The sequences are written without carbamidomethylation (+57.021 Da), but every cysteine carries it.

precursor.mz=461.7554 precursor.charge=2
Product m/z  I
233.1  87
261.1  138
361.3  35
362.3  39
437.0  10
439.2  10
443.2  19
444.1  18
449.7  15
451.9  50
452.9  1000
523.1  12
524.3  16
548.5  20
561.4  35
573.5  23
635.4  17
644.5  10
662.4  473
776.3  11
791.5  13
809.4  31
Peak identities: [(233.1, "a2+"), (261.1, "b2+"), (362.3, "b3+"), (452.9, "prec-H2O++"), (548.5, "b4+"), (561.4, "y4+"), (662.4, "y5+"), (809.4, "y6+")]
Putative peptide: LFTWVEK
Posterior probability: 0.99
Molecular formula: C46H67N9O11
Error: +0.3 ppm
Explained intensity: 88%
Measured neutral mass: 921.496 Da
Stretches of unproven order: V5-K7

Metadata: This sample is of Verticillium longisporum origin. The sample: strain: Vl43; material: culture supernatant (exoproteome); medium: simulated xylem medium; time: 4 days in test medium after 4 days pre-culture. Proteolysis: trypsin. Data were collected with CID fragmentation on LTQ Orbitrap Velos. Fragment m/z values are accurate only to about 0.5.